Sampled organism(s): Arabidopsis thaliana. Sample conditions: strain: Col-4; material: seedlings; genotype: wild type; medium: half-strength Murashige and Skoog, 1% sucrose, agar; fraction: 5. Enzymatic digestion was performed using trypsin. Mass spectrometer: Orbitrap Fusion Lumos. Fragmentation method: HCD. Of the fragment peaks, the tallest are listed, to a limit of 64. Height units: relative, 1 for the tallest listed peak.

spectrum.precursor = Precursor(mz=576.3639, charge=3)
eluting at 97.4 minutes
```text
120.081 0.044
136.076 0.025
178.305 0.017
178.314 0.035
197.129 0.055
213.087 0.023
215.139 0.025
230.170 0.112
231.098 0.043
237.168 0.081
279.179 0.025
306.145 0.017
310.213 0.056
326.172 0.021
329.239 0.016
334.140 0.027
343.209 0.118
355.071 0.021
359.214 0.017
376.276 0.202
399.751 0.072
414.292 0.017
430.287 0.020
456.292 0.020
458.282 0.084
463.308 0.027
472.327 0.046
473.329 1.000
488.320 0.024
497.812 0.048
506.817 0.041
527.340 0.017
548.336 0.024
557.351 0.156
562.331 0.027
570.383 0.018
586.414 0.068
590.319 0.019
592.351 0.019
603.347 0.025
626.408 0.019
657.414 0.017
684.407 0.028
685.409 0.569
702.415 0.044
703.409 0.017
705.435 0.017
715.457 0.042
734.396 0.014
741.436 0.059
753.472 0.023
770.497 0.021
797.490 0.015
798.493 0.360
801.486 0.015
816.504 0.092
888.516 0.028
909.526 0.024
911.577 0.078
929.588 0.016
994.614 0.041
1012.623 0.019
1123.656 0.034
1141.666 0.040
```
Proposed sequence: (tmt)-EVVQILTEIPK(tmt) 99%
Mods: a TMT 6/10/11-plex tag on the N-terminus and a TMT 6/10/11-plex tag on K11 | Formula: C74[13C]8H141N15[15N]2O22 | Calculated mass: 1726.0646 Da | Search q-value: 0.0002 | Neutral mass: 1726.070 Da
What each peak is:
```text
120.081 0.044 = unassigned
136.076 0.025 = unassigned
178.305 0.017 = unassigned
178.314 0.035 = unassigned
197.129 0.055 = internal LT-H2O
213.087 0.023 = internal TE-H2O
215.139 0.025 = internal LT
230.170 0.112 = tag ion
231.098 0.043 = internal TE
237.168 0.081 = y2^2+
279.179 0.025 = unassigned
306.145 0.017 = unassigned
310.213 0.056 = unassigned
326.172 0.021 = unassigned
329.239 0.016 = unassigned
334.140 0.027 = unassigned
343.209 0.118 = unassigned
355.071 0.021 = unassigned
359.214 0.017 = b1
376.276 0.202 = y1
399.751 0.072 = y5-H2O^2+
414.292 0.017 = unassigned
430.287 0.020 = a2
456.292 0.020 = y6-H2O^2+
458.282 0.084 = b2
463.308 0.027 = unassigned
472.327 0.046 = unassigned
473.329 1.000 = y2
488.320 0.024 = unassigned
497.812 0.048 = unassigned
506.817 0.041 = unassigned
527.340 0.017 = unassigned
548.336 0.024 = unassigned
557.351 0.156 = b3
562.331 0.027 = unassigned
570.383 0.018 = unassigned
586.414 0.068 = y3
590.319 0.019 = unassigned
592.351 0.019 = unassigned
603.347 0.025 = unassigned
626.408 0.019 = unassigned
657.414 0.017 = a4
684.407 0.028 = unassigned
685.409 0.569 = b4
702.415 0.044 = unassigned
703.409 0.017 = unassigned
705.435 0.017 = unassigned
715.457 0.042 = y4
734.396 0.014 = unassigned
741.436 0.059 = unassigned
753.472 0.023 = unassigned
770.497 0.021 = a5
797.490 0.015 = unassigned
798.493 0.360 = b5
801.486 0.015 = unassigned
816.504 0.092 = y5
888.516 0.028 = unassigned
909.526 0.024 = unassigned
911.577 0.078 = b6
929.588 0.016 = y6
994.614 0.041 = b7-H2O
1012.623 0.019 = b7
1123.656 0.034 = b8-H2O
1141.666 0.040 = b8
```